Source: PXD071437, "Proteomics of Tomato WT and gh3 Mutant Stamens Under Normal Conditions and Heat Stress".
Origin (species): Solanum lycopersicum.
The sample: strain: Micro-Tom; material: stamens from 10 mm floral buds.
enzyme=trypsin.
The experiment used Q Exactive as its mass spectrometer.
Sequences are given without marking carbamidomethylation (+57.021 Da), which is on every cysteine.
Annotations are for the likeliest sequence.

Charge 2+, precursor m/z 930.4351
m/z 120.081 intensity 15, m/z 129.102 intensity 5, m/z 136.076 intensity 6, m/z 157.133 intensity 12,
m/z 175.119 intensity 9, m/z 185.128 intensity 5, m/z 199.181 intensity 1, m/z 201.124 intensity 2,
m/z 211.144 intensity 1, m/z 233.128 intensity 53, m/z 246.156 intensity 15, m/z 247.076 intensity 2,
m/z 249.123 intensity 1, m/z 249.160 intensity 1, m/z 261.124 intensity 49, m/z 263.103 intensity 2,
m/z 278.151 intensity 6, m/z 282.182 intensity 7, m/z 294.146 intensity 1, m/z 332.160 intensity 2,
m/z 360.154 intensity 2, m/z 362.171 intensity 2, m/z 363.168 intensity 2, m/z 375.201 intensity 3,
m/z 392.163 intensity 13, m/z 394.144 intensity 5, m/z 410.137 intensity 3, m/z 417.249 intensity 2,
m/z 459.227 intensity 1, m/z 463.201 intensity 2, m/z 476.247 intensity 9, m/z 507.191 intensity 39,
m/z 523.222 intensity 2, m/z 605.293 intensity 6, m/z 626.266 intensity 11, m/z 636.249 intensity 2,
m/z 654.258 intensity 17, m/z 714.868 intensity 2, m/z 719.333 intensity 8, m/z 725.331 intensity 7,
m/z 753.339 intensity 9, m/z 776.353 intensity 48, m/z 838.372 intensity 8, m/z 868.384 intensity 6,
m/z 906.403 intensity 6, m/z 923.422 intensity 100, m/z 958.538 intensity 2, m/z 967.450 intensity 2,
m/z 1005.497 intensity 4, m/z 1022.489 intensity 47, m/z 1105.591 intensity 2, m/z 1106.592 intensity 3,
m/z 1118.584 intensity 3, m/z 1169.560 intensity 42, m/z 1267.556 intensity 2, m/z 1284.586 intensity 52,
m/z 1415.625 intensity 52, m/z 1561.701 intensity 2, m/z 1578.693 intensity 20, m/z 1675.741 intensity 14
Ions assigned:
| m/z | ion |
|---|---|
| 120.081 | immonium F |
| 136.076 | immonium Y |
| 157.133 | a(2) |
| 175.119 | y(1) |
| 185.128 | b(2) |
| 211.144 | internal LP |
| 233.128 | internal PY-CO |
| 246.156 | y(2) |
| 247.076 | internal MD |
| 261.124 | internal PY |
| 263.103 | internal DF |
| 282.182 | b(3) |
| 362.171 | internal DFV |
| 375.201 | y(3) |
| 392.163 | internal PYM |
| 394.144 | internal MDF |
| 410.137 | internal YMD |
| 476.247 | y(4) |
| 507.191 | internal PYMD |
| 605.293 | y(5) |
| 654.258 | internal PYMDF |
| 719.333 | y(6) |
| 776.353 | y(7) |
| 906.403 | y(8)-NH3 |
| 923.422 | y(8) |
| 1022.489 | y(9) |
| 1169.560 | y(10) |
| 1267.556 | y(11)-NH3 |
| 1284.586 | y(11) |
| 1415.625 | y(12) |
| 1578.693 | y(13) |
| 1675.741 | y(14) |
Match: ALPYMDFVFGNETEAR
Match confidence: near certain, 99%
Not ruled out: nothing close
Modifications: none
Formula: C84H122N20O26S
Error: -0.2 ppm
Share of listed intensity explained: 88%
Cleavages seen: 14 of 15
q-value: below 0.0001
Protein match: Adenosine kinase (LOC101244800, A0A3Q7HWL8)
Position in protein: 209-224
Precursor neutral mass: 1858.856 Da